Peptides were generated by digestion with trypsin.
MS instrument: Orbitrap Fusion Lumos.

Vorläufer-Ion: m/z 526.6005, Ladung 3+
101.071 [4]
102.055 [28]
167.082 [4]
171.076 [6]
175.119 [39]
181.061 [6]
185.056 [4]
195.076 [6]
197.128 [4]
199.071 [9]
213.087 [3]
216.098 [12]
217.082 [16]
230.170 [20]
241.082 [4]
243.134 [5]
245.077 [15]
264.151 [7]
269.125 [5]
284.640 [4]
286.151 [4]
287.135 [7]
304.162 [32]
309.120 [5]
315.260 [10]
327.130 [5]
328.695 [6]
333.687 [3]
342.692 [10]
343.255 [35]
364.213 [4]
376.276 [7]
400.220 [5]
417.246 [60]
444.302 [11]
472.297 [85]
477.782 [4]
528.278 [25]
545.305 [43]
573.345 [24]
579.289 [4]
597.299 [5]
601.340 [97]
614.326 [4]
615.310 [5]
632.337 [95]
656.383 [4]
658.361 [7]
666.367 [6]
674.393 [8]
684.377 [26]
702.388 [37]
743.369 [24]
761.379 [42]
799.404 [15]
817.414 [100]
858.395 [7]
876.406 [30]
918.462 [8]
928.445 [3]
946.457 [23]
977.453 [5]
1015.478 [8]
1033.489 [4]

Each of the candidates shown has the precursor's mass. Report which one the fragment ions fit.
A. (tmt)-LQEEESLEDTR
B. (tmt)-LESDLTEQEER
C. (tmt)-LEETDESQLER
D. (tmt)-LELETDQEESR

Which one? C, (tmt)-LEETDESQLER. Matched fragment ions of the b and y series: 2 for A, 4 for B, 15 for C and 3 for D.

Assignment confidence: confident
Marked peaks:
imm. Q 101.071
imm. E 102.055
y1 175.119
internal-TD-H2O 199.071
internal-SQ 216.098
internal-TD 217.082
intact tag 230.170
internal-LE 243.134
internal-DE 245.077
y4-H2O^2+ 264.151
y2-H2O 286.151
y2-NH3 287.135
y2 304.162
a1 315.260
b1 343.255
y3-NH3 400.220
y3 417.246
a2 444.302
b2 472.297
y4-NH3 528.278
y4 545.305
a3 573.345
b3 601.340
y5-H2O 614.326
y5-NH3 615.310
y5 632.337
a4 674.393
b4-H2O 684.377
b4 702.388
y6-H2O 743.369
y6 761.379
b5-H2O 799.404
b5 817.414
y7-H2O 858.395
y7 876.406
a6 918.462
b6-H2O 928.445
b6 946.457
y8 977.453
b7-H2O 1015.478
b7 1033.489